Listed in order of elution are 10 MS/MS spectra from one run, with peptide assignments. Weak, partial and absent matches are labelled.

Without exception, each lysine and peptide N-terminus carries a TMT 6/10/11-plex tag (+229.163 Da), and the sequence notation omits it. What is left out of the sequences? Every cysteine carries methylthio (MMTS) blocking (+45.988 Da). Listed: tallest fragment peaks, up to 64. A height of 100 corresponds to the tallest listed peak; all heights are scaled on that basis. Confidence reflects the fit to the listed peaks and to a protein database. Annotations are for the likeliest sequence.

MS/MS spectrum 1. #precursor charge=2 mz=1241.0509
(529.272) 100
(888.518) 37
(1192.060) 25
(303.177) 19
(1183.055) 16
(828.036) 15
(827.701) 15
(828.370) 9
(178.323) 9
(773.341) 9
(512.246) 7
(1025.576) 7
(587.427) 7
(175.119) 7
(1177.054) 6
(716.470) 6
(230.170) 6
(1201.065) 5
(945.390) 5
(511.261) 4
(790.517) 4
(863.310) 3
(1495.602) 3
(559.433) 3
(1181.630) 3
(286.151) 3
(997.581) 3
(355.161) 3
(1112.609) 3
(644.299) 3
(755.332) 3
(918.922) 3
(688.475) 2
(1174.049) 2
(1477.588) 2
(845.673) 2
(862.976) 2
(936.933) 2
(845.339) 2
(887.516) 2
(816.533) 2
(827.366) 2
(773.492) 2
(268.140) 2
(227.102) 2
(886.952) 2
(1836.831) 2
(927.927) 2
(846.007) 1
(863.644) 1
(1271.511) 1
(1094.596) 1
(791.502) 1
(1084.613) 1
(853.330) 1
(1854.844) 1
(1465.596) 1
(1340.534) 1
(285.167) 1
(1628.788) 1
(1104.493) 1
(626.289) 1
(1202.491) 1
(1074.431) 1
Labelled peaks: 175.12 = y1 | 227.10 = int(PE) | 230.17 = cleaved tag | 285.17 = y2-H2O | 286.15 = y2-NH3 | 303.18 = y2 | 355.16 = int(PEQ) | 511.26 = y4-H2O | 512.25 = y4-NH3 | 529.27 = y4 | 559.43 = a1 | 587.43 = b1 | 626.29 = y5-H2O | 644.30 = y5 | 688.48 = a2 | 716.47 = b2 | 755.33 = y6-H2O | 773.34 = y6 | 773.49 = b3 | 888.52 = b4 | 927.93 = b13-H3PO4^2 | 945.39 = y8 | 997.58 = a5 | 1025.58 = b5 | 1074.43 = y9 | 1084.61 = a6 | 1094.60 = b6-H2O | 1112.61 = b6 | 1181.63 = b7-H3PO4 | 1192.06 = precursor-H3PO4^2 | 1202.49 = y10 | 1271.51 = y11-H3PO4 | 1495.60 = y13-H3PO4 | 1854.84 = b13-H3PO4
Peptide call: KEGDHSS(+79.97)QEGDEDPEQR
Match probability: 0.98
Molecular formula: C91[13C]8H156N27[15N]2O43P
Calculated mass: 2480.0859 Da
Bonds covered: 14 of 16
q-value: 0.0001
Protein match: Histidine-rich calcium-binding protein (Hrc, Q9WVE4)

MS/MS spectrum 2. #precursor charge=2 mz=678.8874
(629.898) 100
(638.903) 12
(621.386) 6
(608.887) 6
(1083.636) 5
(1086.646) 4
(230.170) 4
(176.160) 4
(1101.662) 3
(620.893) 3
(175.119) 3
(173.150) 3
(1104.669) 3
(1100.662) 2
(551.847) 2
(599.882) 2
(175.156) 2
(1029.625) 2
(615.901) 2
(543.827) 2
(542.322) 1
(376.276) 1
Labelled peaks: 175.12 = y1 | 230.17 = cleaved tag | 629.90 = precursor-H3PO4^2
Peptide call: S(+79.97)LSKVER
Match probability: 0.40
Other possibilities: SLS(+79.97)KVER, probability 0.20
These differ only in where the modification sits.

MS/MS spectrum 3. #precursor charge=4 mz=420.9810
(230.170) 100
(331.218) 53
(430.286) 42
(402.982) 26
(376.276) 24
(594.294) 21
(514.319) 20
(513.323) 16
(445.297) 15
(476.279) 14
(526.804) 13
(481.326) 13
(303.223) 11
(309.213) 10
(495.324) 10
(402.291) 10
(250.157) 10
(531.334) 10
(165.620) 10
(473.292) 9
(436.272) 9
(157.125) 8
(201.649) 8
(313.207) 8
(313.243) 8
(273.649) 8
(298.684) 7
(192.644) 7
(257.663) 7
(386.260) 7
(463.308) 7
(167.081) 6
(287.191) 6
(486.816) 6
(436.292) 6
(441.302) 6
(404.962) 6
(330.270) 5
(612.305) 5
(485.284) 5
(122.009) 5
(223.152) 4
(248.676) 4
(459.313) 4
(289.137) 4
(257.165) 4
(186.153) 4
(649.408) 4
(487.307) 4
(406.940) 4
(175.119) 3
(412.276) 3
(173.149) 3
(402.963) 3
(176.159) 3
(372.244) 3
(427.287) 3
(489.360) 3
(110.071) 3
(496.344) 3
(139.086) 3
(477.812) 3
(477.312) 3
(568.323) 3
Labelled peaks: 223.15 = y2-H3PO4^2 | 230.17 = cleaved tag | 303.22 = a1 | 331.22 = b1 | 376.28 = y1 | 402.29 = a2 | 412.28 = b2-H2O | 430.29 = b2 | 445.30 = y2-H3PO4 | 476.28 = y4-H3PO4^2 | 495.32 = b5^2 | 513.32 = b3-H2O | 526.80 = y5-H3PO4^2 | 531.33 = b3 | 594.29 = y3-H3PO4
Peptide call: TVTTKCS(+79.97)K
Match probability: 0.90
Other possibilities: TVTT(+79.97)KCSK, probability 0.10
These differ only in where the modification sits.
Molecular formula: C60[13C]12H129N13[15N]3O22PS2
Calculated mass: 1679.8960 Da
Bonds covered: 5 of 7
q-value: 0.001
Protein match: Titin (Ttn, A2ASS6)

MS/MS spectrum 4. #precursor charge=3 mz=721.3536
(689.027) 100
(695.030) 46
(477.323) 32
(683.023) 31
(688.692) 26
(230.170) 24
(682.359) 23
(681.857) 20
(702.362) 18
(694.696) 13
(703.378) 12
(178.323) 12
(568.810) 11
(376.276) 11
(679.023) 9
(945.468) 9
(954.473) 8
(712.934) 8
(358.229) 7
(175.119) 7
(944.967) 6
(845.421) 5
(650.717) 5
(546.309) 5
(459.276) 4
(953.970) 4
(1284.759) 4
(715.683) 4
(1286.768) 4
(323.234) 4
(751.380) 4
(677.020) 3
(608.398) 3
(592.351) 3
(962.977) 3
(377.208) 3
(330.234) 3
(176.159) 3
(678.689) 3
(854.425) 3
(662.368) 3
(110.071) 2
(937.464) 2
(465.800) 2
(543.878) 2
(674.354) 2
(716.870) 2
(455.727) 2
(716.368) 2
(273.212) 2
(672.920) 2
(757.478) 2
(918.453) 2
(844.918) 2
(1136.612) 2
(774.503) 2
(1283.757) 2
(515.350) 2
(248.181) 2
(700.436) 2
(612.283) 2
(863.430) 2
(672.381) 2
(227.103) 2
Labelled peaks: 175.12 = y1 | 230.17 = cleaved tag | 323.23 = y3^2 | 330.23 = a1 | 358.23 = b1 | 459.28 = b2 | 465.80 = y6^2 | 515.35 = y2-NH3 | 546.31 = b3 | 568.81 = y8^2 | 681.86 = y10^2 | 682.36 = y10^2 13C | 688.69 = precursor-H3PO4^3 | 702.36 = b5-H3PO4 | 716.37 = y11-H3PO4^2 | 716.87 = y11-H3PO4^2 13C | 757.48 = y4-NH3 | 774.50 = y4 | 1136.61 = y8
Peptide call: QTSSS(+79.97)PEGCGVEIKR
Match probability: 0.98
Molecular formula: C80[13C]8H151N22[15N]2O32PS2
Calculated mass: 2161.0314 Da
Bonds covered: 9 of 14
Protein match: DNA repair endonuclease XPF (Ercc4, Q9QZD4)

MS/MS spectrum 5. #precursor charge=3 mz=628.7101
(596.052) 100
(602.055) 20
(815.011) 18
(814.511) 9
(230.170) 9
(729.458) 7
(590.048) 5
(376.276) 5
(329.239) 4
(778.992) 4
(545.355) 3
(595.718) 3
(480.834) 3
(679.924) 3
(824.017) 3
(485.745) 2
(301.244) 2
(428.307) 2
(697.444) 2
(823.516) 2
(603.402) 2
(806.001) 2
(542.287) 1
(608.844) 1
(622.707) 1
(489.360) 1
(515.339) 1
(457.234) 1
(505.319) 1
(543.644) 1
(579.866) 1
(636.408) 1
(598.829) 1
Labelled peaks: 230.17 = cleaved tag | 301.24 = a1 | 329.24 = b1 | 376.28 = y1 | 428.31 = b2 | 480.83 = y4^2 | 489.36 = y2 | 515.34 = b3 | 545.36 = y5^2 | 579.87 = y6-H3PO4^2 | 596.05 = precursor-H3PO4^3 | 603.40 = y3 | 622.71 = precursor-H2O^3 | 636.41 = y7-H3PO4^2 | 679.92 = y8-H3PO4^2 | 697.44 = b5-H3PO4 | 729.46 = y9-H3PO4^2
Peptide call: VVSLS(+79.97)EKNLK
Match probability: 0.99
Molecular formula: C73[13C]12H150N16[15N]3O25P
Calculated mass: 1883.1102 Da
Bonds covered: 8 of 9
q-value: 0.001
Protein match: Calsequestrin-2 (Casq2, O09161)

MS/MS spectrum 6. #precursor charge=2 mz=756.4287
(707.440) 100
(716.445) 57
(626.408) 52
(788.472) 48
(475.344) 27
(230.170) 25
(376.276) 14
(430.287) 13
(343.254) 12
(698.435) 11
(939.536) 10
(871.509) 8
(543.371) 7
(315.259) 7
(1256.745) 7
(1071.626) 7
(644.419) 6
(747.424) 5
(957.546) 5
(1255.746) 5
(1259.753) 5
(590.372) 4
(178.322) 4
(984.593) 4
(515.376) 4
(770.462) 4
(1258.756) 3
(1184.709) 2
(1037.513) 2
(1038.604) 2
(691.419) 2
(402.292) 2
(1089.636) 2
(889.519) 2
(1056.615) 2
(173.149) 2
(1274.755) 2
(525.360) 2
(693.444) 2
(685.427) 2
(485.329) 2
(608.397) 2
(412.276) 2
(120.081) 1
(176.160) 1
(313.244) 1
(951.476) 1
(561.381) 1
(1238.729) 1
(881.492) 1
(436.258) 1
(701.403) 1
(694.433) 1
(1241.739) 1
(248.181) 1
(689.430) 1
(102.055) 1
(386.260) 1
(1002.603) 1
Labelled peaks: 230.17 = cleaved tag | 315.26 = a1 | 343.25 = b1 | 376.28 = y1 | 402.29 = a2 | 412.28 = b2-H2O | 430.29 = b2 | 436.26 = y6-H3PO4^2 | 475.34 = y2 | 515.38 = a3 | 525.36 = b3-H2O | 543.37 = b3 | 590.37 = y3 | 626.41 = b4-H3PO4 | 691.42 = y4 | 707.44 = precursor-H3PO4^2 | 747.42 = precursor-H2O^2 | 770.46 = y5-H2O | 788.47 = y5 | 871.51 = y6-H3PO4 | 939.54 = b7-H3PO4 | 951.48 = y6-H2O | 984.59 = y7-H3PO4 | 1037.51 = b7 | 1038.60 = b8-H3PO4 | 1071.63 = y8-H3PO4
Peptide call: LSLT(+79.97)PTDVK
Match probability: 0.99
Molecular formula: C59[13C]8H117N12[15N]2O22P
Calculated mass: 1510.8414 Da
Bonds covered: 8 of 8
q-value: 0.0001
Protein match: Ataxin-2-like protein (Atxn2l, Q7TQH0)

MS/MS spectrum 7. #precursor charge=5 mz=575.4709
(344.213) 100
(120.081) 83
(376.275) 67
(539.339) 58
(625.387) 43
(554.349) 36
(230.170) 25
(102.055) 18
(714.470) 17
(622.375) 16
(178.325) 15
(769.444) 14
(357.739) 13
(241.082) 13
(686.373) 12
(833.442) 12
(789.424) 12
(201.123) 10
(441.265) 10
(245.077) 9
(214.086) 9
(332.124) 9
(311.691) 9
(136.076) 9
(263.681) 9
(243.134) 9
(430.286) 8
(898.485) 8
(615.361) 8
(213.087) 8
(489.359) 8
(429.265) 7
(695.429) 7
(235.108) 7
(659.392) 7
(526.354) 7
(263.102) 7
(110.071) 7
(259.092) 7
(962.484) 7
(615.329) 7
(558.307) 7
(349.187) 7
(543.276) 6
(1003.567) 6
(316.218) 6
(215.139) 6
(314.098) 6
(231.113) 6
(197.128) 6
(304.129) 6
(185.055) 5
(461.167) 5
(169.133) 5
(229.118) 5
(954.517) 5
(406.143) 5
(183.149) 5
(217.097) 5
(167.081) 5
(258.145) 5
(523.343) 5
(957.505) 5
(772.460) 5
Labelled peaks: 102.06 = imm E | 120.08 = imm F | 136.08 = imm Y | 201.12 = int(DL-CO) | 215.14 = int(LE-CO) | 229.12 = int(DL) | 230.17 = cleaved tag | 241.08 = int(EE-H2O) | 243.13 = int(LE) | 245.08 = int(DE) | 259.09 = int(EE) | 316.22 = a1 | 344.21 = b1 | 376.28 = y1 | 441.27 = b2 | 526.35 = a3 | 539.34 = y2 | 554.35 = b3 | 622.38 = y3-CH4SO | 625.39 = b4 | 686.37 = y3 | 769.44 = y4-CH4SO | 772.46 = b5 | 833.44 = y4 | 898.49 = y5-CH4SO | 962.48 = y5
Peptide call: NPLAFS(+79.97)DEEEEDLLEFM(+15.99)YK
Match probability: 0.99
Molecular formula: C120[13C]8H192N23[15N]2O45PS
Calculated mass: 2872.3172 Da
Bonds covered: 10 of 18
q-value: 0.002
Protein match: Receptor expression-enhancing protein (Reep1, A0A1D5RLF1)

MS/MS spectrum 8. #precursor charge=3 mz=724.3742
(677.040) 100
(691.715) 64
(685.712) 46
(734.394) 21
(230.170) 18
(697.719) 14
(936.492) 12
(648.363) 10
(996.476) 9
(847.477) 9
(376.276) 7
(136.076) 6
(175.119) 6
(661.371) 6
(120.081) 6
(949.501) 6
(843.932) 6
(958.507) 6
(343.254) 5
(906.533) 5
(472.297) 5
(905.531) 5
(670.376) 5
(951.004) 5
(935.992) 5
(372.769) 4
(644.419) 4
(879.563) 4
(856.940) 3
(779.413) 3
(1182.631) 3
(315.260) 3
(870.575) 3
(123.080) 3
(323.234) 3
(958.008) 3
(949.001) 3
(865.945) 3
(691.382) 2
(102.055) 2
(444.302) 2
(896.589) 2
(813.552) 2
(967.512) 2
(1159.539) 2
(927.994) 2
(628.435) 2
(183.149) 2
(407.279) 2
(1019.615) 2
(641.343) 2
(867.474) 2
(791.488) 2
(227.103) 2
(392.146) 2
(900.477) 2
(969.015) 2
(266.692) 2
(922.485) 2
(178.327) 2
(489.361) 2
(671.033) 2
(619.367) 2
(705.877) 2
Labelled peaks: 102.06 = imm E | 120.08 = imm F | 136.08 = imm Y | 175.12 = y1 | 230.17 = cleaved tag | 266.69 = y2^2 | 315.26 = a1 | 323.23 = y3^2 | 343.25 = b1 | 372.77 = y4^2 | 392.15 = int(EFD) | 407.28 = y5-H3PO4^2 | 444.30 = a2 | 472.30 = b2 | 619.37 = b3 | 628.44 = y3-NH3 | 670.38 = y9-H3PO4^2 | 691.72 = precursor-H3PO4^3 | 734.39 = b4 | 813.55 = y5-H3PO4 | 847.48 = b5 | 865.95 = y12-H3PO4^2 | 996.48 = b6 | 1159.54 = b7
Peptide call: IEFDICYTS(+79.97)VLKR
Match probability: 0.95
Molecular formula: C89[13C]8H158N19[15N]2O28PS2
Calculated mass: 2170.0973 Da
Bonds covered: 11 of 12
Protein match: Phosphoglycerate mutase 2 (Pgam2, O70250)

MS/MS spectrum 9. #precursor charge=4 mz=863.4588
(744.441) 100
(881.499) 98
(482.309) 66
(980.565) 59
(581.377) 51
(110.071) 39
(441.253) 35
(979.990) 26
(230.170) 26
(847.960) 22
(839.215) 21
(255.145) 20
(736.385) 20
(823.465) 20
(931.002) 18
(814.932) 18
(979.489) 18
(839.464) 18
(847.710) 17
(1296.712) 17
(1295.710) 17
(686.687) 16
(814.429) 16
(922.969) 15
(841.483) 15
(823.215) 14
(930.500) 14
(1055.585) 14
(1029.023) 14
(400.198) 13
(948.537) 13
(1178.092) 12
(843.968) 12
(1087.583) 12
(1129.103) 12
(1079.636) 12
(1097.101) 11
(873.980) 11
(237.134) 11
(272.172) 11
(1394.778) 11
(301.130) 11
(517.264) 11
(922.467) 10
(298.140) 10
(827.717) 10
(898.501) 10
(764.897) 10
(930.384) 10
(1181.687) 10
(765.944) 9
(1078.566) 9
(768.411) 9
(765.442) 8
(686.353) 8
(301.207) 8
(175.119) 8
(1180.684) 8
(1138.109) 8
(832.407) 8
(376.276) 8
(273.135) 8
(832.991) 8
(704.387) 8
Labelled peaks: 110.07 = imm H | 175.12 = y1 | 230.17 = cleaved tag | 237.13 = int(VH) | 255.15 = y2-NH3 | 272.17 = y2 | 273.14 = int(HY-CO) | 301.13 = int(HY) | 301.21 = b1 | 400.20 = int(VHY) | 441.25 = y7^2 | 482.31 = y4 | 517.26 = b3-H3PO4 | 581.38 = y5 | 736.39 = b9^2 | 744.44 = y6 | 764.90 = b10^2 | 765.44 = b11-H3PO4^2 | 765.94 = b11-H3PO4^2 13C | 814.43 = b11^2 | 814.93 = b11^2 13C | 832.41 = b6-H3PO4 | 881.50 = y7 | 922.47 = b13^2 | 922.97 = b13^2 13C | 930.38 = b6 | 930.50 = b14-H3PO4^2 | 931.00 = b14-H3PO4^2 13C | 979.49 = b14^2 | 979.99 = b14^2 13C | 980.57 = y8 | 1029.02 = b15^2 | 1078.57 = b16^2 | 1079.64 = y9 | 1178.09 = b18-NH3^2 | 1180.68 = y10 | 1181.69 = y10 13C | 1295.71 = y11 | 1296.71 = y11 13C | 1394.78 = y12
Peptide call: AM(+15.99)S(+79.97)LSDALKGVTDNVVDTVVHYVPLPR
Match probability: 0.85
Other possibilities: AM(+15.99)SLS(+79.97)DALKGVTDNVVDTVVHYVPLPR, probability 0.15
These differ only in where the modification sits.
Molecular formula: C144[13C]8H251N36[15N]2O48PS
Calculated mass: 3449.8035 Da
Bonds covered: 18 of 26
Protein match: Perilipin-1 (Plin1, Q8CGN5)

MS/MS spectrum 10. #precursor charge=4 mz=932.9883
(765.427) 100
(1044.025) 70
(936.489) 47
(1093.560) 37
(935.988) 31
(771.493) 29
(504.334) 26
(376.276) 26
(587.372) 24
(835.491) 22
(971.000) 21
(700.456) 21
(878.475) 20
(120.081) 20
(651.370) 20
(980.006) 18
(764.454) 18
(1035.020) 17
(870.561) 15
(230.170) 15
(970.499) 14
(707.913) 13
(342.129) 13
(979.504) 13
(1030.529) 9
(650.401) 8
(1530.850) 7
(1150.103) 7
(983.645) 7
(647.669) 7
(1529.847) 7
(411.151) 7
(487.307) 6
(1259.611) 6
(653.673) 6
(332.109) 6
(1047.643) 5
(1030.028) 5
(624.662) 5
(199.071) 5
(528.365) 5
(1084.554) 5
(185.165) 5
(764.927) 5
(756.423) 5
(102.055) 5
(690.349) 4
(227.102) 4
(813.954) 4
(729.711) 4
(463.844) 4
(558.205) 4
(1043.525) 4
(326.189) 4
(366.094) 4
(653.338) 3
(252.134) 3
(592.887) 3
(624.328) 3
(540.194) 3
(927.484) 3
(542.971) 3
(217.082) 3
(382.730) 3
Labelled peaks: 102.06 = imm E | 120.08 = imm F | 199.07 = int(SE-H2O) | 217.08 = int(SE) | 227.10 = int(PE) | 230.17 = cleaved tag | 326.19 = y3^2 | 332.11 = int(EDS) | 342.13 = int(DPE) | 376.28 = y1 | 382.73 = y4^2 | 463.84 = b4^2 | 487.31 = y2-NH3 | 504.33 = y2 | 528.37 = b5^2 | 558.21 = int(PEDSE) | 587.37 = y3-CH4SO | 592.89 = b6^2 | 650.40 = b7^2 | 651.37 = y3 | 700.46 = y4-CH4SO | 707.91 = b8^2 | 756.42 = b9-H2O^2 | 764.45 = y4 | 765.43 = b9^2 | 771.49 = y5-CH4SO | 813.95 = b10^2 | 835.49 = y5 | 870.56 = y6-CH4SO | 878.48 = b11^2 | 935.99 = b12^2 | 936.49 = b12^2 13C | 970.50 = b13-H2O^2 | 971.00 = b13-H2O^2 13C | 979.50 = b13^2 | 980.01 = b13^2 13C | 983.65 = y7-CH4SO | 1035.02 = b14-H2O^2 | 1044.03 = b14^2 | 1047.64 = y7 | 1084.55 = b15-H2O^2 | 1093.56 = b15^2 | 1150.10 = b16^2 | 1259.61 = b18-NH3^2 | 1529.85 = b9 | 1530.85 = b9 13C
Peptide call: LKLLEEDDDPEDSEVICSFLVALM(+15.99)QK
Match probability: 0.99
Molecular formula: C155[13C]12H273N32[15N]3O53S3
Calculated mass: 3727.9219 Da
Bonds covered: 19 of 25
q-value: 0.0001
Protein match: Calpain-3 (Capn3, Q64691)

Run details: The sample derives from Mus musculus. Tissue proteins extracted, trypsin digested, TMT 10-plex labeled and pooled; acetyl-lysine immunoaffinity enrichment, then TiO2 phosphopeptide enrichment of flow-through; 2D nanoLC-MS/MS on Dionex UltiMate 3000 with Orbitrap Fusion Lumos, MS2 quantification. Proteins were digested with trypsin. Instrument used: Orbitrap Fusion Lumos.